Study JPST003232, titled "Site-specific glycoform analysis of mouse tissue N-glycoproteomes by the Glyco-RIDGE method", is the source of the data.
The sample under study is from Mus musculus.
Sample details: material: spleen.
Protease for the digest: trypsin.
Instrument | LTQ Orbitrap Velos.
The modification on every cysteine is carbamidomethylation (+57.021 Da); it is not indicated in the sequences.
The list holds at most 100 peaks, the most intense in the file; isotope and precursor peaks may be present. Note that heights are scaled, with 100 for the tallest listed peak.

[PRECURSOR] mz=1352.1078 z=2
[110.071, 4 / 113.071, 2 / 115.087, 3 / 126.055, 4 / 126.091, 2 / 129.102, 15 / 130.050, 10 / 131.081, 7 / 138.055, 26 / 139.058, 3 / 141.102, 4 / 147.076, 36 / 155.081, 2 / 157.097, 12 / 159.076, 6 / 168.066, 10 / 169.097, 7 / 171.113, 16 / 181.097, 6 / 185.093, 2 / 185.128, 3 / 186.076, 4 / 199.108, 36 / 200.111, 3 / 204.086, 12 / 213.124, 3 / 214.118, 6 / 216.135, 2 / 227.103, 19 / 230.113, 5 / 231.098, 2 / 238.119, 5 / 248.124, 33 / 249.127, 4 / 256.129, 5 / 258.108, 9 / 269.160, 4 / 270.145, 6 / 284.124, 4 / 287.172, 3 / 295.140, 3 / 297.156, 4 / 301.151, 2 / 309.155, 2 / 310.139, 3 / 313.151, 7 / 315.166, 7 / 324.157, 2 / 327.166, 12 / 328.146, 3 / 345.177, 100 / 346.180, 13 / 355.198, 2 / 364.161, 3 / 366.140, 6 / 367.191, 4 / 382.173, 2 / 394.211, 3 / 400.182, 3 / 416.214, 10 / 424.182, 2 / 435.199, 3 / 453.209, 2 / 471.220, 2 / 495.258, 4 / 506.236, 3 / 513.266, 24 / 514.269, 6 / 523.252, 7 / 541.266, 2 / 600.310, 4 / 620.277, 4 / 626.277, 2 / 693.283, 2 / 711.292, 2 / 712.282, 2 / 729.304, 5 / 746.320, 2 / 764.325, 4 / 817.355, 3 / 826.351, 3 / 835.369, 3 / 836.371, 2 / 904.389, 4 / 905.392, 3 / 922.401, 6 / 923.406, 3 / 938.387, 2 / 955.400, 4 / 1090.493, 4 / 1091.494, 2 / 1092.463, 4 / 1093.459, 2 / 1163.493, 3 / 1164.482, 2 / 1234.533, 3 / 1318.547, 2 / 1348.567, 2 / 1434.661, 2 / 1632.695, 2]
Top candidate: GVGTPEPTNSAEEPEHAANGSASPAPTQ
Reliability: probable
Formula: C111H171N33O46; Error: -1.7 ppm; Observed mass: 2702.201 Da; Peptide ends: one end was not made by the enzyme
Fragment assignments: 345.177: y3, 147.076: y1, 199.108: internal-TP, 248.124: y2, 513.266: y5, 227.103: internal-PE, 171.113: internal-TP-CO, 129.102: a2, 346.180: y3 iso1, 327.166: y3-H2O, 157.097: b2, 130.050: y1-NH3, 416.214: y4, 169.097: internal-PA, 523.252: b6-H2O, 313.151: internal-PTN, 131.081: internal-GT-CO, 315.166: b4, 214.118: b3, 159.076: internal-GT, 270.145: internal-APT, 514.269: y5 iso1, 181.097: internal-TP-H2O, 238.119: internal-GTP-H2O, 256.129: internal-GTP, 230.113: y2-H2O, 141.102: internal-PA-CO, 495.258: y5-H2O, 297.156: b4-H2O, 249.127: y2 iso1, 620.277: internal-PEHAAN, 110.071: immonium H, 400.182: internal-PTNS, 295.140: internal-PTN-H2O, 328.146: y3-NH3, 200.111: internal-TP iso1, 435.199: internal-PEHA, 287.172: a4, 394.211: b5-H2O, 506.236: internal-PEHAA, 364.161: internal-PEH, 324.157: internal-PEP, 541.266: b6, 626.277: internal-PEPTNS, 1434.661: y15, 471.220: internal-PTNSA, 355.198: internal-VGTP, 231.098: y2-NH3, 185.093: internal-SP